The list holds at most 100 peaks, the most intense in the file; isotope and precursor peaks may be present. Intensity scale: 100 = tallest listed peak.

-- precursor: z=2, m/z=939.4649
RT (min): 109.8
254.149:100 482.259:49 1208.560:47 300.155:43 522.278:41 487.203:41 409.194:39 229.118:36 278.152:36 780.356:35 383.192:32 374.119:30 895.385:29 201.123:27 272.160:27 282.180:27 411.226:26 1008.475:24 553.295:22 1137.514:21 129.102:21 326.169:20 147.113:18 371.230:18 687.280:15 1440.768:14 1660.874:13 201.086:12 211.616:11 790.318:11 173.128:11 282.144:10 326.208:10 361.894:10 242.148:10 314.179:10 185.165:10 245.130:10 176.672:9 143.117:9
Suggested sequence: ASLVEAVAELDEELMMK
Reliability: 99%
Competing matches: none
Modifications: none | Monoisotopic mass: 1876.9162 Da | Mass error: -0.5 ppm | Intensity explained: 77% | Source protein: Elongation factor G (fusA, A0A0B6ALB8) | Position in protein: 212-228 | Organism: Priestia megaterium | Measured neutral mass: 1876.915 Da
Assigned peaks: 147.113 (y1) | 278.152 (y2) | 409.194 (y3) | 522.278 (y4) | 780.356 (y6) | 895.385 (y7) | 1008.475 (y8) | 1137.514 (y9) | 1208.560 (y10) | 272.160 (b3) | 371.230 (b4) | 129.102 (y1-H2O) | 254.149 (b3-H2O) | 482.259 (b5-H2O) | 553.295 (b6-H2O) | 173.128 (int. SL-CO) | 201.086 (int. EA) | 201.123 (int. SL) | 229.118 (int. VE) | 242.148 (int. AVA) | 245.130 (int. LM) | 282.144 (int. VEA-H2O) | 300.155 (int. VEA) | 374.119 (int. DEE) | 487.203 (int. ELDE)

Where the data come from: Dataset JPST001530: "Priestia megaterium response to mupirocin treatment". In terms of species, the sample is from Priestia megaterium NBRC 15308 = ATCC 14581. Conditions of this sample: strain: NBRC 15308 (ATCC 14581). Enzyme used for proteolysis: trypsin. Which instrument? Q Exactive.